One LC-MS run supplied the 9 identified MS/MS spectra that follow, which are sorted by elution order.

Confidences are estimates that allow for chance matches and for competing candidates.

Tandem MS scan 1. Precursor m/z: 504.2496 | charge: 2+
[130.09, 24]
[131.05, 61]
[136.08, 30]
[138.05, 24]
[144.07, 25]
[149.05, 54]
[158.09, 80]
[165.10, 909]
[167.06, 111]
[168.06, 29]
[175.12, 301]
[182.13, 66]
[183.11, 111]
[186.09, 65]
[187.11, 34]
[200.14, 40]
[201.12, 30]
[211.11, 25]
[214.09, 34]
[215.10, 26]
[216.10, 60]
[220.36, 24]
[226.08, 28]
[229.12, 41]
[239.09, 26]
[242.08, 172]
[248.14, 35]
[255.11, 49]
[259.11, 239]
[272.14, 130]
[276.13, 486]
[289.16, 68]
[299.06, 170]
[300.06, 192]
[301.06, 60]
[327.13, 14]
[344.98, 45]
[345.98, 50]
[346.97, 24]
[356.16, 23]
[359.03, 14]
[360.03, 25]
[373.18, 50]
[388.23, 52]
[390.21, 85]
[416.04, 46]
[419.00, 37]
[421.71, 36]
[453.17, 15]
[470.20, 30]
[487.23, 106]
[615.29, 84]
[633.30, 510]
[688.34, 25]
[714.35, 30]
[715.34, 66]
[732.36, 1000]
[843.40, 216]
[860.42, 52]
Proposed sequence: FQVENTNR - almost certain
Mods: none | Protein: Alpha-2-macroglobulin (A2M, F6QAD8) | Location: 1285-1292 | Residues whose order the peaks leave open: E4-N5
Annotation:
y1 +R	175.12
y2 +N	289.16
y3 +T	390.21
y5 +EN	633.30
y6 +V	732.36
y7 +Q	860.42
b2 +FQ	276.13
y1-17	158.09
y2-17	272.14
y3-17	373.18
y5-18	615.29
y6-18	714.35
y6-17	715.34
y7-17	843.40
y7-18^2+	421.71
b2-17	259.11
a2	248.14
internal-VE-28	201.12
internal-VE-18	211.11
internal-NT	216.10
internal-VE	229.12

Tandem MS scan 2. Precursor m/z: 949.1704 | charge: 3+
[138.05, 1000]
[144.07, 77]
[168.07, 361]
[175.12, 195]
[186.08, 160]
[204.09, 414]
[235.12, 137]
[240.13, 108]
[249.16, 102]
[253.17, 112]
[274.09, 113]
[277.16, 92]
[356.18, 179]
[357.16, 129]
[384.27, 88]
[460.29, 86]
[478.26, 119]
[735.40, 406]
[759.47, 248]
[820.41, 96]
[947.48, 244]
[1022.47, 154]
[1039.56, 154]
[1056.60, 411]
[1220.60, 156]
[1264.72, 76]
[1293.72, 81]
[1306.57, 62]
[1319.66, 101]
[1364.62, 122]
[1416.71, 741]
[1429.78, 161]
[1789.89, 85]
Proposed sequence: LRRPIAFSDHVHPVC(+57.02)LPDKETTTR - highly likely
Mods: carbamidomethylation on C15 | Protein: Prothrombin (F2, F7BFJ1) | Location: 468-491 | Residues whose order the peaks leave open: L1-D9, H10-H12, C15-L16, P17-D18, K19-E20
Annotation:
y1 +R	175.12
y4 +TTT	478.26
y6 +KE	735.40
y8 +PD	947.48
y10 +C(+57.02)L	1220.60
y11 +V	1319.66
y12 +P	1416.71
y15 +HVH	1789.89
b9	1056.60
b12 +HVH	1429.78
b2-17	253.17
b9-17	1039.56
internal-HP	235.12
internal-PVC(+57.02)	357.16

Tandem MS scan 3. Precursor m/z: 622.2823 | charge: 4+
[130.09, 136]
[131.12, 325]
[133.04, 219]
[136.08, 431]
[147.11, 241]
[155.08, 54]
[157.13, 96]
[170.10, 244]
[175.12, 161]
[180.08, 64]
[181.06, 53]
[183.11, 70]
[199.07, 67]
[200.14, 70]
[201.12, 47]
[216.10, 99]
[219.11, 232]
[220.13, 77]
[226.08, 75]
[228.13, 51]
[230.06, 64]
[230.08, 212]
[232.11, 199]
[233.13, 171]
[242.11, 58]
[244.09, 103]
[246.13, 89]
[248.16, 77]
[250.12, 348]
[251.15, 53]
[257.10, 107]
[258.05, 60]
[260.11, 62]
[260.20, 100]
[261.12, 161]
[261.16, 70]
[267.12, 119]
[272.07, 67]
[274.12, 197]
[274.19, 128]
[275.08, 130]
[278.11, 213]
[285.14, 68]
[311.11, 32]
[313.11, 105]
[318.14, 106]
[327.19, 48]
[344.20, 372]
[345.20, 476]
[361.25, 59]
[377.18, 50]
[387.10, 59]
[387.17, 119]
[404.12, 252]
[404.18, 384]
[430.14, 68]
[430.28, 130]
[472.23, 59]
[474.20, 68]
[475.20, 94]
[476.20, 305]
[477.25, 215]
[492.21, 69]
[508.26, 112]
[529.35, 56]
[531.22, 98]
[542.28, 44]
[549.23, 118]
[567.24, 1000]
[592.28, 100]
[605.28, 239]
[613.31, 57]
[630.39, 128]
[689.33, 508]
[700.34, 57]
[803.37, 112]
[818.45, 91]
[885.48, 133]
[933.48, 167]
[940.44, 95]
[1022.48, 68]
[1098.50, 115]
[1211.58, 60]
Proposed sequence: LC(+57.02)NEC(+57.02)VAGSFHLSAHNPDGC(+57.02)LK - highly likely
Mods: carbamidomethylation on C2, carbamidomethylation on C5 and carbamidomethylation on C20 | Protein: Basement membrane-specific heparan sulfate proteoglycan core protein (HSPG2, F7DMY7) | Location: 924-945 | Residues whose order the peaks leave open: L1-C2, N3-H11, S13-A14, G19-C20
Annotation:
y1 +K	147.11
y2 +L	260.20
y4 +GC(+57.02)	477.25
y5 +D	592.28
y6 +P	689.33
y7 +N	803.37
y8 +H	940.44
y10 +SA	1098.50
y11 +L	1211.58
b2 +LC(+57.02)	274.12
y1-17	130.09
a2	246.13
immonium C(cam)	133.04

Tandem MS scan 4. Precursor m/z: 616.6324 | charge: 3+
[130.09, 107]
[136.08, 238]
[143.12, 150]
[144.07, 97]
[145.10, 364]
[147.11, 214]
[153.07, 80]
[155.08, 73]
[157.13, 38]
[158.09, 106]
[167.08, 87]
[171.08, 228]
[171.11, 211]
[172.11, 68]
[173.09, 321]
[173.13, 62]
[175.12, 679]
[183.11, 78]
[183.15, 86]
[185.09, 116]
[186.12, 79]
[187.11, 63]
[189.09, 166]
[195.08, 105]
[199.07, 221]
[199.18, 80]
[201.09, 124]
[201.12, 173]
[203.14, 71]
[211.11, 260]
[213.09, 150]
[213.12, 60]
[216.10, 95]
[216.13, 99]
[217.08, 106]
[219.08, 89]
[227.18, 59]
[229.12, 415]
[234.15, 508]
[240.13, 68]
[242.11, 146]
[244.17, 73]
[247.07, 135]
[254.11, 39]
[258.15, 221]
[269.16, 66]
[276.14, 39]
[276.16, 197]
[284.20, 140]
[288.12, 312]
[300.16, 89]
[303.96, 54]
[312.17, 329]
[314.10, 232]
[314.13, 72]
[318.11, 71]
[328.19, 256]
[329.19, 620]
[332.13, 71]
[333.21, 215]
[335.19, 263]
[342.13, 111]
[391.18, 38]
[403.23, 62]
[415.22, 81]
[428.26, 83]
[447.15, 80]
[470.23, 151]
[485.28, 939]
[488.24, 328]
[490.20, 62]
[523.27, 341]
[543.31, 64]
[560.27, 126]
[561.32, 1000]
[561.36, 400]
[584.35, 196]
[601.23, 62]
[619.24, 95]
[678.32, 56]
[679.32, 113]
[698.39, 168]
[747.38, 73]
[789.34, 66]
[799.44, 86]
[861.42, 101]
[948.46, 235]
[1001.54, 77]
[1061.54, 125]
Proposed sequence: TADMAEVETTTNVGVPGR - almost certain
Mods: none | Protein: Sushi, nidogen and EGF-like domain-containing protein 1 (SNED1, F6RXB8) | Location: 233-250 | Residues whose order the peaks leave open: T1-A2, M4-A5, V7-E8, P16-G17
Annotation:
y1 +R	175.12
y3 +PG	329.19
y4 +V	428.26
y5 +G	485.28
y6 +V	584.35
y7 +N	698.39
y8 +T	799.44
y10 +TT	1001.54
b2 +TA	173.09
b3 +D	288.12
b5 +MA	490.20
b6 +E	619.24
y1-17	158.09
y3-17	312.17
b2-18	155.08
b6-18	601.23
a2	145.10
internal-AEV	300.16
internal-ADM	318.11
internal-MAE	332.13
internal-DMAE	447.15

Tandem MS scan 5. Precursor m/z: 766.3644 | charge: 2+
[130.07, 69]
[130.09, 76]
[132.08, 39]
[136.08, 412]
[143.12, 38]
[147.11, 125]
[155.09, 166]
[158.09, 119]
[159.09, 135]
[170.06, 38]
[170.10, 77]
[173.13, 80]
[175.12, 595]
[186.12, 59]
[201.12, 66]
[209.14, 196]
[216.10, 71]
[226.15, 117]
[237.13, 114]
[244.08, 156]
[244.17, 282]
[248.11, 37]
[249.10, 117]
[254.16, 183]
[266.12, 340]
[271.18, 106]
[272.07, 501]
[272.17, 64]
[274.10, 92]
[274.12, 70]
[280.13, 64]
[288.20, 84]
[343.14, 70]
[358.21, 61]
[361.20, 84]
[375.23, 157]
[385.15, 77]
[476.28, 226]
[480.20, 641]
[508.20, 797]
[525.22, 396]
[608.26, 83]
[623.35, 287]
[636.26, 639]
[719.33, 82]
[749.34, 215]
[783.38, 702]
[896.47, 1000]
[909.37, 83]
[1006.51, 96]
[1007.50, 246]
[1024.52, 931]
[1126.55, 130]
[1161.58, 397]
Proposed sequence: (-17.03)-QC(+57.02)VHQLC(+57.02)FTSLR - almost certain
Mods: cyclisation to pyroglutamate on the N-terminus, carbamidomethylation on C2 and carbamidomethylation on C7 | Protein: Microfibril associated protein 5 (MFAP5, A0A3Q2HBM1) | Location: 205-216 | Residues whose order the peaks leave open: Q1-C2
Annotation:
y1 +R	175.12
y2 +L	288.20
y3 +S	375.23
y4 +T	476.28
y5 +F	623.35
y6 +C(+57.02)	783.38
y7 +L	896.47
y8 +Q	1024.52
y9 +H	1161.58
b2 +(-17.03)-QC(+57.02)	272.07
b4 +VH	508.20
b5 +Q	636.26
b6 +L	749.34
b7 +C(+57.02)	909.37
y1-17	158.09
y2-17	271.18
y3-17	358.21
y8-18	1006.51
y8-17	1007.50
a2	244.08
a3	343.14
a4	480.20
a5	608.26
internal-SL-28	173.13
internal-SL	201.12
internal-VH-28	209.14
internal-VH	237.13
internal-HQ	266.12
internal-LC(+57.02)	274.12
internal-C(+57.02)VHQ	525.22

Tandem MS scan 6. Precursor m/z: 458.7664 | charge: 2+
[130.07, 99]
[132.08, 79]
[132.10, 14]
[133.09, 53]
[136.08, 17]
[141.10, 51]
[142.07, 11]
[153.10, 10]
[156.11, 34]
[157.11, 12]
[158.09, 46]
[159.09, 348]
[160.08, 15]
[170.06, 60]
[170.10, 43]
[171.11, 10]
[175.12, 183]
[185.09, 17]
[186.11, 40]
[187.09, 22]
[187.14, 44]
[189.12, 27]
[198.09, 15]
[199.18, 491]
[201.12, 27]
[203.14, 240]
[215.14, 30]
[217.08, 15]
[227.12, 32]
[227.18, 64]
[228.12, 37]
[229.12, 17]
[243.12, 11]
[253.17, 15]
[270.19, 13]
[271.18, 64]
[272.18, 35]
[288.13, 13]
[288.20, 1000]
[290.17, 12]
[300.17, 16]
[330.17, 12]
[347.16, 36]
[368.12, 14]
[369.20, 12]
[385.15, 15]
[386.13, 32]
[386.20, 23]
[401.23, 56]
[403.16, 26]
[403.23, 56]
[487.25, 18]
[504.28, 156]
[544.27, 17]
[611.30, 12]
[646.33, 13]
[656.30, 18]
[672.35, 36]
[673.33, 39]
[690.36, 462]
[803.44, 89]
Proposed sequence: LLWTDLR - almost certain
Mods: none | Residues whose order the peaks leave open: none
Annotation:
y1 +R	175.12
y2 +L	288.20
y3 +D	403.23
y4 +T	504.28
y5 +W	690.36
y6 +L	803.44
b2 +LL	227.18
y1-18	157.11
y1-17	158.09
y2-18	270.19
y2-17	271.18
y3-17	386.20
y4-17	487.25
y5-18	672.35
y5-17	673.33
a2	199.18
internal-DL-28	201.12
internal-TD	217.08
internal-DL	229.12
internal-LW-28	272.18
internal-WT	288.13
internal-LW	300.17
internal-TDL	330.17
internal-WTD-18	385.15
internal-WTD	403.16
immonium W	159.09

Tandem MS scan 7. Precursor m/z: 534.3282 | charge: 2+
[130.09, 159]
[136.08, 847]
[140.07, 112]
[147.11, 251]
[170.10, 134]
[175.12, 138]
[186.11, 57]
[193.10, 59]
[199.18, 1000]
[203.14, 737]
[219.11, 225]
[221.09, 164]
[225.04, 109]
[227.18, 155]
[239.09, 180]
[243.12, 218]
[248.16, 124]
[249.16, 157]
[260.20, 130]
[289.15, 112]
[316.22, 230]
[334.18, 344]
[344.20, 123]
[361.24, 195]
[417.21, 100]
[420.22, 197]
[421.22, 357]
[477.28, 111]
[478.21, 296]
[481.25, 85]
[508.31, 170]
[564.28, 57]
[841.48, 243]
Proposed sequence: IIGYIFTLK - almost certain
Mods: none | Protein: 1-alkyl-2-acetylglycerophosphocholine esterase (PLA2G7, A0A9L0S6X4) | Location: 433-441 | Residues whose order the peaks leave open: G3-I5
Annotation:
y1 +K	147.11
y2 +L	260.20
y3 +T	361.24
y4 +F	508.31
y7 +GYI	841.48
b2 +II	227.18
y1-17	130.09
a2	199.18
internal-GY-28	193.10
internal-GY	221.09
internal-IGY	334.18
internal-GYIF	481.25
immonium Y	136.08

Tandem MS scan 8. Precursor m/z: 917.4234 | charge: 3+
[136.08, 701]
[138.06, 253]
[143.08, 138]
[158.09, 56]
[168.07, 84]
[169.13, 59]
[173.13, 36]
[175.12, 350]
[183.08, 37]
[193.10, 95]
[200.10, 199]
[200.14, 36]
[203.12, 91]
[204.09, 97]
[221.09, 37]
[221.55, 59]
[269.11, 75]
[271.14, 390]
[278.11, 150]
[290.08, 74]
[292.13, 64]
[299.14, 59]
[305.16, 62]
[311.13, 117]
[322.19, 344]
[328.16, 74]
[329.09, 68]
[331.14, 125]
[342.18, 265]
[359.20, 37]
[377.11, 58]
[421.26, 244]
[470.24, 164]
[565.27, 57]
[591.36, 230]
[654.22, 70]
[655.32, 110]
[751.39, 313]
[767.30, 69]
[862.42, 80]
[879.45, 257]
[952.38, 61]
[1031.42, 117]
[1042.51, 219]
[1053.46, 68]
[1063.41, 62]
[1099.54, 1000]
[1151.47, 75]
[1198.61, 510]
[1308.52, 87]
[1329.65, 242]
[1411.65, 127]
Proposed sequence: AAQAQGQSC(+57.02)EYNLMVGYQC(+57.02)GLVFR - almost certain
Mods: carbamidomethylation on C9 and carbamidomethylation on C19 | Protein: Fibulin-1 (FBLN1, A0A3Q2GXX5) | Location: 117-140 | Residues whose order the peaks leave open: G6-Q7, S8-E10, Y11-N12, G20-L21
Annotation:
y1 +R	175.12
y2 +F	322.19
y3 +V	421.26
y5 +GL	591.36
y6 +C(+57.02)	751.39
y7 +Q	879.45
y8 +Y	1042.51
y9 +G	1099.54
y10 +V	1198.61
y11 +M	1329.65
b2 +AA	143.08
b3 +Q	271.14
b4 +A	342.18
b5 +Q	470.24
b7 +GQ	655.32
b10 +SC(+57.02)E	1031.42
b12 +YN	1308.52
y1-17	158.09
y2-17	305.16
y7-17	862.42
internal-GY-28	193.10
internal-AQ	200.10
internal-GY	221.09
internal-YN	278.11
internal-C(+57.02)E	290.08
internal-YQ	292.13
internal-QAQ	328.16
internal-C(+57.02)GL	331.14
internal-SC(+57.02)E	377.11
immonium Y	136.08

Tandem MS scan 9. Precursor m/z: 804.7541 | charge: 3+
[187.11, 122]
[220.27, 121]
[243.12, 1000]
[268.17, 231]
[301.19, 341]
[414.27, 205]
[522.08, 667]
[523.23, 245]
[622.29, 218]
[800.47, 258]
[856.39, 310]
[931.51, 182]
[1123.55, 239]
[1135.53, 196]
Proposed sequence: HDGNVVFSPLGLSSAMAALMLGPK - highly likely
Mods: none | Protein: Serpin family A member 10 (SERPINA10, A0A5F5Q4D2) | Location: 126-149 | Residues whose order the peaks leave open: H1-V5, F7-S8, P9-G11, L12-A15, A17-M20, G22-K24
Annotation:
y3 +GPK	301.19
y4 +L	414.27
y8	800.47
y9 +M	931.51
b5	523.23
b6 +V	622.29
b8 +FS	856.39
b11 +PLG	1123.55
internal-PLG	268.17

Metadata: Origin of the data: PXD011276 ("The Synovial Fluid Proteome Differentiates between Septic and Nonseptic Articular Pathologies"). The sample under study is from Equus caballus. The peptides result from digestion with trypsin. MS instrument: Q Exactive.